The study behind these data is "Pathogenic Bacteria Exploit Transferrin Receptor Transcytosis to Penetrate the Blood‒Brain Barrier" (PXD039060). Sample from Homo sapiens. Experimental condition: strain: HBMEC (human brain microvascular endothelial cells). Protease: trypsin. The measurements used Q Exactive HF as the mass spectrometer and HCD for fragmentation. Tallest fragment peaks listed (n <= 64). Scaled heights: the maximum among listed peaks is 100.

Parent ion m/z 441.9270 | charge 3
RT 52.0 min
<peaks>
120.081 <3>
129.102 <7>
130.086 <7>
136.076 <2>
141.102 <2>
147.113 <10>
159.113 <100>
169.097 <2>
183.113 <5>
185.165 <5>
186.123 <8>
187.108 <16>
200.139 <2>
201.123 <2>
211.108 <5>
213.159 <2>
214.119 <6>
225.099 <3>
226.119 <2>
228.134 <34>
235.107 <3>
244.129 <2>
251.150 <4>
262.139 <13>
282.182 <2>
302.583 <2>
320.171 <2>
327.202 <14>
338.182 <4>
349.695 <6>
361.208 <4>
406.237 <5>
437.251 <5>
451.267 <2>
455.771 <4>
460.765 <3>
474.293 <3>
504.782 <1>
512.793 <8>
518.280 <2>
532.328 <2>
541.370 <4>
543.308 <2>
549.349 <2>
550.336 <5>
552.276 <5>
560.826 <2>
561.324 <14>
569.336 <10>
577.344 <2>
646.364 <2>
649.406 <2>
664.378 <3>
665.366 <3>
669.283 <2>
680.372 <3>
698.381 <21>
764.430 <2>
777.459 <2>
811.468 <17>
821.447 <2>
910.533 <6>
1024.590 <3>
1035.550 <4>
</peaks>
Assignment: SVLNVLHSLVDK
Est. probability: 99%
PTMs: none
Elemental formula: C59H102N16O18
Theoretical neutral mass: 1322.7558 Da
Matched intensity: 84%
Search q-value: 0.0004
Source protein: Eukaryotic translation initiation factor 3 subunit L (EIF3L, Q9Y262)
Protein positions: 226-237
Protein's organism: Homo sapiens
Specificity: one end was not made by the enzyme
Residues the ladder does not order: S1-V2
Peak assignments: 159.113 is a(2), 228.134 is int LN, 698.381 is y(6), 811.468 is y(7), 187.108 is b(2), 561.324 is y(5), 327.202 is int VLN, 262.139 is y(2), 569.336 is y(10)++, 147.113 is y(1), 186.123 is int NV-CO, 512.793 is y(9)++, 130.086 is y(1)-NH3, 129.102 is y(1)-H2O, 349.695 is y(6)++, 910.533 is y(8), 214.119 is int NV, 183.113 is int SL-H2O, 185.165 is int VL-CO, 437.251 is int VLHS, 406.237 is y(7)++, 251.150 is int LH, 455.771 is y(8)++, 361.208 is y(3), 338.182 is int LHS, 225.099 is int HS, 680.372 is y(6)-H2O, 474.293 is y(4), 282.182 is b(3)-H2O, 213.159 is int VL, 200.139 is int LN-CO, 560.826 is y(10)-NH3++, 169.097 is b(2)-H2O, 320.171 is int LHS-H2O, 201.123 is int SL, 451.267 is int LHSL, 244.129 is y(2)-H2O, 543.308 is y(5)-H2O